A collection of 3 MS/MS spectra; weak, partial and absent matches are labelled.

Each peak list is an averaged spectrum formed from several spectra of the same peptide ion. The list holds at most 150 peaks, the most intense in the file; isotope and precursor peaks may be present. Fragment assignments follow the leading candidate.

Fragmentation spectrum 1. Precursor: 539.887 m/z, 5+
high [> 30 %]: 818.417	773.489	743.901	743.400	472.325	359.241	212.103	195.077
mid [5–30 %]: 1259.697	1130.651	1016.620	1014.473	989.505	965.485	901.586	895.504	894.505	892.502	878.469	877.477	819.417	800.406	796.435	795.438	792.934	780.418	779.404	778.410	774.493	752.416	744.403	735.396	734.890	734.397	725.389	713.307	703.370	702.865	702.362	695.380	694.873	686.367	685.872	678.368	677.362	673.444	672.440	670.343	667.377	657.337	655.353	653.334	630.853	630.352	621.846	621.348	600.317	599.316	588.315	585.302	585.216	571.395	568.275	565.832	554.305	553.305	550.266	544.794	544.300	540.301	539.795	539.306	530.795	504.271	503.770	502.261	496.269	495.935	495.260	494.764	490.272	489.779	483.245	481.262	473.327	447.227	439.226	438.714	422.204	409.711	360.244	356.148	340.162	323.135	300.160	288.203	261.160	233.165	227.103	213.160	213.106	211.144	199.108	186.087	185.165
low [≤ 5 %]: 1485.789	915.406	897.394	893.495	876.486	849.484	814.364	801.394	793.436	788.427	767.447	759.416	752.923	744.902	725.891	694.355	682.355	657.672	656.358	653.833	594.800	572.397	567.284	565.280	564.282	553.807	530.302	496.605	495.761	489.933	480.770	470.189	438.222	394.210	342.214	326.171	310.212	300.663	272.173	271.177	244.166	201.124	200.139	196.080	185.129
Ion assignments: [(186.09, "b1"), (271.18, "y2-NH3"), (288.20, "y2"), (310.21, "internal-PLV"), (326.17, "internal-DPL"), (342.21, "y3-NH3"), (356.15, "internal-PEE"), (359.24, "y3"), (360.24, "y3 isotope"), (470.19, "internal-PEEN"), (472.33, "y4"), (473.33, "y4 isotope"), (495.94, "y13+++"), (496.27, "y13+++ isotope"), (496.61, "y13+++ 2nd isotope"), (565.83, "y10++"), (571.40, "y5"), (572.40, "y5 isotope"), (585.22, "internal-PEEND"), (621.35, "y11-H2O++"), (621.85, "y11-H2O++ isotope"), (630.35, "y11++"), (630.85, "y11++ isotope"), (672.44, "y6"), (673.44, "y6 isotope"), (685.87, "y12-H2O++"), (686.37, "y12-H2O++ isotope"), (694.87, "y12++"), (695.38, "y12++ isotope"), (713.31, "internal-PEENDK"), (734.40, "y13-H2O++"), (734.89, "y13-NH3++"), (735.40, "y13-NH3++ isotope"), (743.40, "y13++"), (743.90, "y13++ isotope"), (744.40, "y13++ 2nd isotope"), (744.90, "y13++ 3rd isotope"), (773.49, "y7"), (774.49, "y7 isotope"), (792.93, "y14++"), (793.44, "y14++ isotope"), (849.48, "y15++"), (901.59, "y8"), (1016.62, "y9"), (1130.65, "y10"), (1259.70, "y11"), (1485.79, "y13")]
First choice: (+57.02)-QMQVGGKDPLVPEENDKTTVIALR (0.70); QM(+57.02)QVGGKDPLVPEENDKTTVIALR (0.20); QMQVGGK(+57.02)DPLVPEENDKTTVIALR (0.05)
Same sequence; the site is what is uncertain.
Protein's organism: Escherichia coli

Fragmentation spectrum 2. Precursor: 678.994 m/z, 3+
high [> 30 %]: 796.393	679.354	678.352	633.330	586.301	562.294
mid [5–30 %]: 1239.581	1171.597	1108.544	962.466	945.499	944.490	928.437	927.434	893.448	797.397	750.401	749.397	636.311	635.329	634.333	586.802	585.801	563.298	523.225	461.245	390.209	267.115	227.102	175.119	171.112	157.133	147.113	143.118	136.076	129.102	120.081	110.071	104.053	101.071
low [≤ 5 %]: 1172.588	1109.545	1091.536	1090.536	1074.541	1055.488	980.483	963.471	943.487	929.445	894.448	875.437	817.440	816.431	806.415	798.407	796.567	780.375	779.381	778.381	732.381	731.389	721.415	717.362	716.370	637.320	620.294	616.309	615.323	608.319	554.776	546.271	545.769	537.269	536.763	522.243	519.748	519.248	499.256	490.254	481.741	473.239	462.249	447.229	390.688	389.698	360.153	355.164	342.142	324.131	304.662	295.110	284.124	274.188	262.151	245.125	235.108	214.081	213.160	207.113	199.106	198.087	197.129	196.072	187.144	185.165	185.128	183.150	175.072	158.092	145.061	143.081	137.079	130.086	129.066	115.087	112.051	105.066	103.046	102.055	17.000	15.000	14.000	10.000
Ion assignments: [(101.07, "imm. Q"), (104.05, "imm. M"), (110.07, "imm. H"), (115.09, "a2"), (136.08, "imm. Y"), (137.08, "imm. Y isotope"), (143.08, "b2"), (143.12, "internal-IG-CO"), (145.06, "internal-GS"), (158.09, "y1-NH3"), (171.11, "internal-IG"), (175.07, "internal-SS"), (175.12, "y1"), (207.11, "internal-YA-CO"), (235.11, "internal-YA"), (245.13, "y2-NH3"), (262.15, "y2"), (267.12, "internal-MY-CO"), (295.11, "internal-MY"), (360.15, "internal-GSSQ"), (389.70, "y7-H2O++"), (390.21, "y3"), (447.23, "b9++"), (461.25, "y4"), (462.25, "y4 isotope"), (481.74, "b10-H2O++"), (519.25, "y9-H2O++"), (519.75, "y9-H2O++ isotope"), (523.23, "b5"), (545.77, "b11-H2O++"), (546.27, "b11-H2O++ isotope"), (554.78, "b11++"), (562.29, "y5"), (563.30, "y5 isotope"), (608.32, "a6"), (615.32, "y6-H2O"), (616.31, "y6-NH3"), (620.29, "b12++"), (633.33, "y6"), (634.33, "y6 isotope"), (636.31, "b6"), (637.32, "b6 isotope"), (731.39, "b7-H2O"), (732.38, "b7-H2O isotope"), (749.40, "b7"), (750.40, "b7 isotope"), (778.38, "y7-H2O"), (779.38, "y7-H2O isotope"), (780.38, "y7-H2O 2nd isotope"), (796.39, "y7"), (797.40, "y7 isotope"), (798.41, "y7 2nd isotope"), (806.42, "b8"), (875.44, "b9-H2O"), (893.45, "b9"), (894.45, "b9 isotope"), (927.43, "y8"), (928.44, "y8 isotope"), (929.45, "y8 2nd isotope"), (962.47, "b10-H2O"), (963.47, "b10-H2O isotope"), (980.48, "b10"), (1055.49, "y9"), (1090.54, "b11-H2O"), (1091.54, "b11-H2O isotope"), (1108.54, "b11"), (1109.55, "b11 isotope"), (1239.58, "b12")]
First choice: AANHQ(+0.98)IIGSSQMYATAQSR (0.60); AAN(+0.98)HQIIGSSQMYATAQSR (0.40)
Same sequence; the site is what is uncertain.
Protein's organism: Escherichia coli

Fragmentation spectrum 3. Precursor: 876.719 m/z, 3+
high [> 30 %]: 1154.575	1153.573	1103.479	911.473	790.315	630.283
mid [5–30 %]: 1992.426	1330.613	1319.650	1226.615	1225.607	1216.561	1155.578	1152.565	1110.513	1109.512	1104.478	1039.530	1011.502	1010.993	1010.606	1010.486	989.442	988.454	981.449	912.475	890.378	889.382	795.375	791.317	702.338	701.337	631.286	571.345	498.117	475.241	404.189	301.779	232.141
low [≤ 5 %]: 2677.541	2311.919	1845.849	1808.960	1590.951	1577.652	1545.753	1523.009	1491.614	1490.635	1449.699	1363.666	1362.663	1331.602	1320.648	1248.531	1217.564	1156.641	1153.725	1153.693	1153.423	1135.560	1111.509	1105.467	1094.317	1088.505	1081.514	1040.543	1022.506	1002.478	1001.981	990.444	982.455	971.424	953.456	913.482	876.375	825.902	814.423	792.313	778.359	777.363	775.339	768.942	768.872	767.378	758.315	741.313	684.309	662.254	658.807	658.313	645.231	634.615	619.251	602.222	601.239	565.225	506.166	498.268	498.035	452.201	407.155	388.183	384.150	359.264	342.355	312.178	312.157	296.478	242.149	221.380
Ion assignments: [(232.14, "y2"), (404.19, "y4"), (630.28, "y6"), (631.29, "y6 isotope"), (662.25, "b7-H2O"), (790.32, "y7"), (791.32, "y7 isotope"), (792.31, "y7 2nd isotope"), (889.38, "y8"), (890.38, "y8 isotope"), (971.42, "y9-NH3"), (988.45, "y9"), (989.44, "y9 isotope"), (990.44, "y9 2nd isotope"), (1103.48, "y10"), (1104.48, "y10 isotope"), (1105.47, "y10 2nd isotope"), (1216.56, "y11"), (1217.56, "y11 isotope"), (1330.61, "y12"), (1331.60, "y12 isotope")]
First choice: LAAAS(+79.97)GEKGVSGSCNIDVVC(+57.02)PEGDGR (0.70); LAAASGEKGVS(+79.97)GSCNIDVVC(+57.02)PEGDGR (0.15)
Same sequence; the site is what is uncertain.

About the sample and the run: Origin (species): Escherichia coli. The experiment used HCD for fragmentation.